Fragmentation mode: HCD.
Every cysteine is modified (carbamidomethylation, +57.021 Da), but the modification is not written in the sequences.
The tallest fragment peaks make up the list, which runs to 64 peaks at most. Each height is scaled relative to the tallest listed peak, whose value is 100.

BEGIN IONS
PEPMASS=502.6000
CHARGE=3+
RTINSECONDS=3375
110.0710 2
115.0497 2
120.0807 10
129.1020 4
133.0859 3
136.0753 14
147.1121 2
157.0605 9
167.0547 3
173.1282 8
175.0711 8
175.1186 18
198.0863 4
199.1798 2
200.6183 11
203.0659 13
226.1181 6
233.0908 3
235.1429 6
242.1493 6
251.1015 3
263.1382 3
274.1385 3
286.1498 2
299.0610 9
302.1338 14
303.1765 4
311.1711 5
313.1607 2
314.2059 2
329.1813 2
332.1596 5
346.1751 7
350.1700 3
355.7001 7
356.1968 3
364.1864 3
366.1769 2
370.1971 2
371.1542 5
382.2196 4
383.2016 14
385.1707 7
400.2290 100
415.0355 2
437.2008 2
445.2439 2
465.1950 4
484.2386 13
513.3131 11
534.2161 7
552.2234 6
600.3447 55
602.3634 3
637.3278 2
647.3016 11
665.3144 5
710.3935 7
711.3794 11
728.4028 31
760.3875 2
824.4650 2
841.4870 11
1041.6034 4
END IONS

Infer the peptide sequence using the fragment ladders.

The precursor ion at m/z 502.6000 carries charge 3+, so its neutral mass is 1504.778 Da.

y-ion series, C-terminus onward, starting at 19.018 (water plus a proton):
y1 175.1186: +156.1008 = R
y2 303.1765: +128.0579 = Q
y3 400.2290: +97.0525 = P
y4 513.3131: +113.0841 = L/I
y5 600.3447: +87.0316 = S
y6 728.4028: +128.0581 = Q
y7 841.4870: +113.0842 = L/I
y9 1041.6034: +200.1164 = a gap that fits L/I + S, or T + V (order open)
The whole peptide (MH+) lies 464.18 above the last y ion, matching a gap, not read here

b ladder, starting at 1.007 for a proton, read from the N-terminus:
b2 203.0659: +202.0586 = a gap that fits A + M, or D + S (order open)
b3 302.1338: +99.0679 = V
b4 465.1950: +163.0612 = Y
b5 552.2234: +87.0284 = S
b6 665.3144: +113.0910 = L/I

The steps fix <gap 202.0586>VYSLLQSLPQR, where a mass stands for residues that they leave open. L = Leu or Ile.

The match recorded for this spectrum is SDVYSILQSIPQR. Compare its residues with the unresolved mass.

Gap 202.0586 -> SD (202.059)
Whole peptide: calculated 1504.789 Da, measured 1504.778.

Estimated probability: 0.90
Marked peaks:
* 400.2290 = y3
* 600.3447 = y5
* 728.4028 = y6
* 175.1186 = y1
* 302.1338 = b3
* 383.2016 = y3-NH3
* 136.0753 = Imm-Y
* 203.0659 = b2
* 711.3794 = y6-NH3
* 513.3131 = y4
* 200.6183 = y3²⁺
* 647.3016 = b6-H2O
* 841.4870 = y7
* 175.0711 = a2
* 710.3935 = y6-H2O
* 534.2161 = b5-H2O
* 355.7001 = y6-H2O²⁺
* 346.1751 = internal YSI-H2O
* 242.1493 = internal LQ
* 226.1181 = internal PQ
* 235.1429 = internal VY-CO
* 552.2234 = b5
* 665.3144 = b6
* 311.1711 = internal LQS-H2O
* 332.1596 = internal VYS-H2O
* 1041.6034 = y9
* 465.1950 = b4
* 303.1765 = y2
* 382.2196 = y3-H2O
* 263.1382 = internal VY
* 251.1015 = internal YS
* 350.1700 = internal VYS
* 233.0908 = internal YS-H2O
* 274.1385 = a3
* 364.1864 = internal YSI
* 329.1813 = internal LQS
* 286.1498 = y2-NH3
* 760.3875 = b7-H2O
* 314.2059 = internal SIL
* 824.4650 = y7-NH3
* 437.2008 = a4